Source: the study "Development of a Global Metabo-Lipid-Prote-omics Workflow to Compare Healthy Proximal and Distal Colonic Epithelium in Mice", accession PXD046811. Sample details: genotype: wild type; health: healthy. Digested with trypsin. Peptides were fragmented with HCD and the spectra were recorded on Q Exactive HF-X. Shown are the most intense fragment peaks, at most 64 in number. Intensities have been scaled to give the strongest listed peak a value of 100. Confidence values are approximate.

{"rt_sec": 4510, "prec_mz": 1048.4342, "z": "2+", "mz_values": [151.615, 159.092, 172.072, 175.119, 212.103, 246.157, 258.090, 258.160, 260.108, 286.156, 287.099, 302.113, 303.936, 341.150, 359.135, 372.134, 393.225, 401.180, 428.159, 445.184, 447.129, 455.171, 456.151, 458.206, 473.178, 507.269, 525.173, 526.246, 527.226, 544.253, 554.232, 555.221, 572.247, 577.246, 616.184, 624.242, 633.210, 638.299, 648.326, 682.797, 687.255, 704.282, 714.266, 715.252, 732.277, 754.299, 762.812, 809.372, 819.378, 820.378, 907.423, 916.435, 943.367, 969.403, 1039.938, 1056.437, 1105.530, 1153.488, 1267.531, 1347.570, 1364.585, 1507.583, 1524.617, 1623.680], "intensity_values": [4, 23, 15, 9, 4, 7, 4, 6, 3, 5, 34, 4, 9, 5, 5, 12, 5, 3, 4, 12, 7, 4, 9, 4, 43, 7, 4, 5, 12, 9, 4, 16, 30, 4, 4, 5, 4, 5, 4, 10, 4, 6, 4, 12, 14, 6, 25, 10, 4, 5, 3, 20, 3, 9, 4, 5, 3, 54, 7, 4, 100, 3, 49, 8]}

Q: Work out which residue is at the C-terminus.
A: Arginine, i.e. R.

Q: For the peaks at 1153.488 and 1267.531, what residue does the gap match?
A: The two peaks differ by 114.043; this matches asparagine (N), residue mass 114.043.

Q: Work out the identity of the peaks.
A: Imm-W at 159.092, b2 at 172.072, y1 at 175.119, int. PN at 212.103, y2 at 246.157, int. C(cam)P at 258.090, int. WV-CO at 258.160, int. VC(cam) at 260.108, int. WV at 286.156, b3 at 287.099, int. DW at 302.113, int. GDW at 359.135, int. C(cam)PN at 372.134, y3 at 393.225, int. DWV at 401.180, a4 at 445.184, b4-H2O at 455.171, b4-NH3 at 456.151, int. GDWV at 458.206, b4 at 473.178, y4 at 507.269, a5 at 544.253, b5-H2O at 554.232, b5-NH3 at 555.221, b5 at 572.247, y10++ at 577.246, y12++ at 682.797, a6 at 704.282, b6-H2O at 714.266, b6-NH3 at 715.252, b6 at 732.277, y13-NH3++ at 754.299, y13++ at 762.812, y7 at 809.372, b8 at 943.367, y8 at 969.403, y9 at 1056.437, y10 at 1153.488, y11 at 1267.531, y12-NH3 at 1347.570, y12 at 1364.585, y13-NH3 at 1507.583, y13 at 1524.617, y14 at 1623.680

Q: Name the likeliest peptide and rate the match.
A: {"NGDWVC(cam)PNPSC(cam)GNMNFAR": "99%"}

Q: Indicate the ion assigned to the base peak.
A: At m/z 1364.585: y12, corresponding to the last 12 residues (PNPSCGNMNFAR), charge 1+.

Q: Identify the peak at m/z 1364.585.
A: mz=1364.585; ion=y12; description=the last 12 residues (PNPSCGNMNFAR), charge 1+

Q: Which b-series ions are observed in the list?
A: b2, b3, b4, b5, b6 and b8.

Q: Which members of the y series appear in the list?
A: y1, y2, y3, y4, y7, y8, y9, y10, y11, y12, y13 and y14.